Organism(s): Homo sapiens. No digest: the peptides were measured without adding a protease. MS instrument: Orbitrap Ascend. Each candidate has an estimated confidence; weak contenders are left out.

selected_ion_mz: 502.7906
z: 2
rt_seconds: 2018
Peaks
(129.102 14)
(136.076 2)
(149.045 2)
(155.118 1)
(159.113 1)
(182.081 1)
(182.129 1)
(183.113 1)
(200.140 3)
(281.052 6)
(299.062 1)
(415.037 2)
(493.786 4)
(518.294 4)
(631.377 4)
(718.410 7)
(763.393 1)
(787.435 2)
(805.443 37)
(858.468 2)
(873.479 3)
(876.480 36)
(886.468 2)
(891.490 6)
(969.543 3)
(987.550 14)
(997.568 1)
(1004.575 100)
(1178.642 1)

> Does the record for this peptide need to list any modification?
No, there is none to report.

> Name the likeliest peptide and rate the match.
{"KASSITREL": 0.99}

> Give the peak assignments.
ion	m/z
b(2)-H2O	182.129
b(2)-NH3	183.113
b(2)	200.140
precursor-H2O++	493.786
y(4)	518.294
y(5)	631.377
y(6)	718.410
y(7)-H2O	787.435
y(7)	805.443
y(8)-H2O	858.468
b(8)	873.479
y(8)	876.480
precursor	1004.575

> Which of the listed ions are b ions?
b2 and b8.

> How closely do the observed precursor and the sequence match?
Expected m/z 502.7904; deviation +0.4 ppm.

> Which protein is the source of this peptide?
CAP-Gly domain-containing linker protein 1 (CLIP1, P30622), residues 817 to 825.

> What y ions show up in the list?
y4, y5, y6, y7 and y8.